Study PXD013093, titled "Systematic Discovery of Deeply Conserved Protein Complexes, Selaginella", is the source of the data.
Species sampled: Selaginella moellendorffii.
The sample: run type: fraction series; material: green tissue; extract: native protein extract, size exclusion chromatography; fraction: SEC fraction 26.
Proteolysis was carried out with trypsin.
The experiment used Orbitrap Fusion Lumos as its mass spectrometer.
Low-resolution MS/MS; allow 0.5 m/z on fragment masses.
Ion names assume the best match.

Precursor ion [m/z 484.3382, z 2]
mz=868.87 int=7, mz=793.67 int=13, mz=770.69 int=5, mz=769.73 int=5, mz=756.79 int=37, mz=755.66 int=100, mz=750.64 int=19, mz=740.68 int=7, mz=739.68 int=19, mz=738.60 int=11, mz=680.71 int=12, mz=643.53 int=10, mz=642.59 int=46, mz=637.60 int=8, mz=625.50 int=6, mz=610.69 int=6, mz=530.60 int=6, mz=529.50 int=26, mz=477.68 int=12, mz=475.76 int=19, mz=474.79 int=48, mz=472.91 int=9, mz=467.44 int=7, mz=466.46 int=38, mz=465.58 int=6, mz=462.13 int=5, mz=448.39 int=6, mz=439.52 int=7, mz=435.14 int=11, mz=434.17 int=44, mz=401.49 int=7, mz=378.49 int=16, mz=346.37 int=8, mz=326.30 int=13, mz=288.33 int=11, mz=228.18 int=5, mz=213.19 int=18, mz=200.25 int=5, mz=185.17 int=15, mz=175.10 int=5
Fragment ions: y2 = 288.33, y3 = 401.49, y4 = 529.50, y5 = 642.59, y6 = 755.66, y6²⁺ = 378.49, y7 = 868.87, b2 = 213.19, b3 = 326.30, b4 = 439.52, b6 = 680.71, b7 = 793.67, y5-NH3 = 625.50, y6-NH3 = 738.60, a2 = 185.17, y4 M+1 = 530.60, y5 M+1 = 643.53, y6 M+1 = 756.79
Matches:
1. VLILQLLR, confident, 99%
Theoretical neutral mass: 966.6590 Da | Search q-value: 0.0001 | Precursor neutral mass: 966.662 Da